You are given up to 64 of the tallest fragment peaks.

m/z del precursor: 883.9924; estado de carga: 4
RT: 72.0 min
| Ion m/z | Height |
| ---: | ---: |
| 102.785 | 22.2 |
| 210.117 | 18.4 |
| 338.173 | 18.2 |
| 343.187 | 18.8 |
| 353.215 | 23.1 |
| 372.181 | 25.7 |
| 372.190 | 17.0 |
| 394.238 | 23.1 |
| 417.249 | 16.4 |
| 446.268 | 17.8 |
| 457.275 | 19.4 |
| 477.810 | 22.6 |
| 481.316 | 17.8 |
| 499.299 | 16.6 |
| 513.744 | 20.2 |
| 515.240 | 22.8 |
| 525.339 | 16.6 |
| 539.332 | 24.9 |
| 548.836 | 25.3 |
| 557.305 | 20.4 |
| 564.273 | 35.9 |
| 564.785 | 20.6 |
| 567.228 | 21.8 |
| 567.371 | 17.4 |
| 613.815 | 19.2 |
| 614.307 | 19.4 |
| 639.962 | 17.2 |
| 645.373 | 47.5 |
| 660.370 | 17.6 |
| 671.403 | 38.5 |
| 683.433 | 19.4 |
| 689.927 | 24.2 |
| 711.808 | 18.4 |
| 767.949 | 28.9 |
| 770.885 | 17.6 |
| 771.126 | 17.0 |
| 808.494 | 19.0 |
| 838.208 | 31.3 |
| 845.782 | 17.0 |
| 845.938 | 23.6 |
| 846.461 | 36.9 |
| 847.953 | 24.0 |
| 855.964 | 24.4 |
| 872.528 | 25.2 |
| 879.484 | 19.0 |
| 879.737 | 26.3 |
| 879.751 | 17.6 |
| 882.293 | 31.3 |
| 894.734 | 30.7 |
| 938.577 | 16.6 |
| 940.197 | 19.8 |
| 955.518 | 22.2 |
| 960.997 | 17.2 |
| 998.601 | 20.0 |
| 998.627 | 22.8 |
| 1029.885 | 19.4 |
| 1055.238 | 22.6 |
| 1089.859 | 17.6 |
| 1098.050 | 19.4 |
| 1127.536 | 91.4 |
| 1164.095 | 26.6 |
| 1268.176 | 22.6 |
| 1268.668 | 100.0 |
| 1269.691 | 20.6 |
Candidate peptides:
1. [Carbamidomethyl]-LAKSTLTLIPLLGVHEVVFAFVTDEHAQGTLR [very low, 35%]
Neutral mass: 3531.940 Da
Identified fragments: [(353.215, "b3-NH3"), (417.249, "int VVFA"), (446.268, "y4"), (457.275, "b4"), (513.744, "y9²⁺"), (539.332, "b10-H2O²⁺"), (557.305, "y5-NH3"), (564.273, "y10²⁺"), (613.815, "y11²⁺"), (645.373, "y6"), (671.403, "b6"), (689.927, "b13²⁺"), (845.782, "y23³⁺"), (845.938, "y15²⁺"), (872.528, "b16²⁺"), (879.484, "precursor-H2O⁴⁺"), (879.737, "precursor-NH3⁴⁺"), (998.627, "b9"), (1029.885, "b28³⁺"), (1055.238, "y29³⁺"), (1098.050, "y20-NH3²⁺"), (1127.536, "y10"), (1268.176, "y23²⁺")]

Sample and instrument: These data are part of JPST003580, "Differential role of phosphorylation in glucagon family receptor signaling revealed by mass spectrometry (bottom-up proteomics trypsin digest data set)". Derived from Homo sapiens. Sample conditions: strain: FreeStyle 293-F; material: cells; treatment: glucagon (1-29); dose: 1 µM; time: 10 min. The proteins underwent trypsin digestion.